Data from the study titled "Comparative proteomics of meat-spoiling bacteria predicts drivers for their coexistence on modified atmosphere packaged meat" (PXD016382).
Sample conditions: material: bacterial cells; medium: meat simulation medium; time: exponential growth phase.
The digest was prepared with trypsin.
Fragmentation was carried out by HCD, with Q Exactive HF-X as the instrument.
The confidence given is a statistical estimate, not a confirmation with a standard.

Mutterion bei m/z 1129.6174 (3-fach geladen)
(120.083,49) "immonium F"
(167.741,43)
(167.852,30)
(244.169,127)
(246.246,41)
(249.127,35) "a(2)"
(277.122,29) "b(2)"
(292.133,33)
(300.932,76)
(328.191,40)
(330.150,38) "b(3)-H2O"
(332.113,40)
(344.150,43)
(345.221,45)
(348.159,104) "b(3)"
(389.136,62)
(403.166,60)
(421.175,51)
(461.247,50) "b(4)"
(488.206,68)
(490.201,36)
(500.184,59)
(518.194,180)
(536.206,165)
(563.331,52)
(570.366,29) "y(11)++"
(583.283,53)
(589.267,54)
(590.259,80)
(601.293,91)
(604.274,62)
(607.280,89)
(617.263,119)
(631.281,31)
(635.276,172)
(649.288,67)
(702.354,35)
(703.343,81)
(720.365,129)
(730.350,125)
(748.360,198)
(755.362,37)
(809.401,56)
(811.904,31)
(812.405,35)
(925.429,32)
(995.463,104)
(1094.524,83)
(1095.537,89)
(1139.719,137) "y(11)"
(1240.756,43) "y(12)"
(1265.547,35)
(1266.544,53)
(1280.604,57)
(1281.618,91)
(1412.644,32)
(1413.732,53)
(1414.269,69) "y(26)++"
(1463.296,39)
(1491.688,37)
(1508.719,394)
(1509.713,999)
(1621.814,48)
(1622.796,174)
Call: EFAIVN[Ammonia-loss]LDTLNRFEDGTEVTPALLVESGIIK [unlikely, 15%]; alternatively EFAIVNLDTLN[Ammonia-loss]RFEDGTEVTPALLVESGIIK [unlikely, 15%]
The peaks do not settle the modification site.